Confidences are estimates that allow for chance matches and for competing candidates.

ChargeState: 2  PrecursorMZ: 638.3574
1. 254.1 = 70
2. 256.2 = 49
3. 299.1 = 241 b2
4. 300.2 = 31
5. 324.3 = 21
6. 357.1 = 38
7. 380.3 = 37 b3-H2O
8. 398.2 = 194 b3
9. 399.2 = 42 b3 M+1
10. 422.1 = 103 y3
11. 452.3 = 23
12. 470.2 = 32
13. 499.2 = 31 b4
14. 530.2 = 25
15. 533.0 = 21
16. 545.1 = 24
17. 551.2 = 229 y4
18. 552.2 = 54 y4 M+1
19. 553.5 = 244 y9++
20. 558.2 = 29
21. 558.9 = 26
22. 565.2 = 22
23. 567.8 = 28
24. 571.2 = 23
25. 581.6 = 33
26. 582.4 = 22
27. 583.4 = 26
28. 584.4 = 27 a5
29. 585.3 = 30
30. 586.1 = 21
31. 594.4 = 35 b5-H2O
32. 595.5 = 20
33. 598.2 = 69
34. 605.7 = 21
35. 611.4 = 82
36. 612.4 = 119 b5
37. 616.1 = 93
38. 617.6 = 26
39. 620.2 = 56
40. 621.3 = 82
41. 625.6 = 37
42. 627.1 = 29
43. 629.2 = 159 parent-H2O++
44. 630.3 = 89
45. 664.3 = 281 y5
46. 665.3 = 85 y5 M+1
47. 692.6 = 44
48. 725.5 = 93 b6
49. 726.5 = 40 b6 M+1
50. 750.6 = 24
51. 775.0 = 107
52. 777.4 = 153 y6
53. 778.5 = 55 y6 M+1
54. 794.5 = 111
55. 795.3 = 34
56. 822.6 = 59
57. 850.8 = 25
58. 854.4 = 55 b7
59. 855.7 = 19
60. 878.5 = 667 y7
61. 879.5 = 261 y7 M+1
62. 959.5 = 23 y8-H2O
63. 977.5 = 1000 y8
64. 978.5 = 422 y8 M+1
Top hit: [+57.0215]-LKVTLLEC[+57.0215]SR
Confidence in the match: likely, 65%
Competing matches: LK[+57.0215]VTLLEC[+57.0215]SR, long shot, 5%
These differ only in where the modification sits.

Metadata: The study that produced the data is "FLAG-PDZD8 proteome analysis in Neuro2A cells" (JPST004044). Species of origin: Mus musculus. The study identifies proteins that associate with PDZD8 in mouse neuroblastoma Neuro2A cells. FLAG-PDZD8 complexes were immunopurified from cells stably expressing FLAG-PDZD8 or a control vector, and peptides found in the control were subtracted to define PDZD8 interactors. Experimental condition: strain: Neuro2A; material: cells; extract: FLAG immunoprecipitate. The peptides result from digestion with trypsin. Instrument for these spectra: LTQ Orbitrap. The fragment scans are low resolution (about ±0.5 m/z).